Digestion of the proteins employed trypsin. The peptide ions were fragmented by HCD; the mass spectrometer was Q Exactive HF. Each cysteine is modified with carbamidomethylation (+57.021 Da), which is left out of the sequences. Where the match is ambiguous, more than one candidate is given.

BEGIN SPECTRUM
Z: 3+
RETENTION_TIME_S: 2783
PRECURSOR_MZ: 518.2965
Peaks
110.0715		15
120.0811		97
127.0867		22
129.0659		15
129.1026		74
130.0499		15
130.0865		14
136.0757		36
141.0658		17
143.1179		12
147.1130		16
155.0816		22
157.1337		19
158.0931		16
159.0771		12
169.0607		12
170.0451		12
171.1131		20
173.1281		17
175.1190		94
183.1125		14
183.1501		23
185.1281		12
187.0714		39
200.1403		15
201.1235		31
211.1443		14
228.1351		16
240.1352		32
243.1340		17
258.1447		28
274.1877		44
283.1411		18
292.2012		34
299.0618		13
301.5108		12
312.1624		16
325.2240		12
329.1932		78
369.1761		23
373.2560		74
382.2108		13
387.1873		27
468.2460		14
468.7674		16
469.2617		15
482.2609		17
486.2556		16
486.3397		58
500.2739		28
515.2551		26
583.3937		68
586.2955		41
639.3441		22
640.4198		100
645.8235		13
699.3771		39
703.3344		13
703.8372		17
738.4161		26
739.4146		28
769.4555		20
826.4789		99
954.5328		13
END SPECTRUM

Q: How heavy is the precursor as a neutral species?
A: 1551.868 Da. Working: subtract the proton mass 1.00728 from the m/z, then multiply by 3.

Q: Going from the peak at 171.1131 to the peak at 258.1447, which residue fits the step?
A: The residue mass of serine (S) is 87.0320, which matches the gap of 87.0316.

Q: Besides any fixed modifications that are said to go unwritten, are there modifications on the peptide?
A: No, nothing to report.

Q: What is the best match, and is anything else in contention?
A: IGSIEVQGEGPLVVR
How sure: secure

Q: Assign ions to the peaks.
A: 640.4198 [y6] | 826.4789 [y8] | 175.1190 [y1] | 373.2560 [y3] | 583.3937 [y5] | 486.3397 [y4] | 274.1877 [y2] | 187.0714 [internal-GE] | 292.2012 [y5^2] | 240.1352 [b3-18] | 201.1235 [internal-SI] | 258.1447 [b3] | 500.2739 [b5] | 387.1873 [internal-GSIE] | 183.1501 [internal-PL-28] | 155.0816 [internal-GP] | 127.0867 [internal-GP-28] | 769.4555 [y7] | 171.1131 [b2] | 243.1340 [internal-IE] | 482.2609 [b5-18] | 173.1281 [internal-SI-28] | 228.1351 [internal-VQ] | 468.7674 [y9-18^2] | 158.0931 [y1-17] | 200.1403 [internal-VQ-28] | 469.2617 [y9-17^2] | 211.1443 [internal-PL] | 183.1125 [internal-SI-18] | 954.5328 [y9] | 169.0607 [internal-GE-18] | 143.1179 [a2] | 159.0771 [internal-GE-28]

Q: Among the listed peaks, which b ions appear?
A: b2, b3 and b5.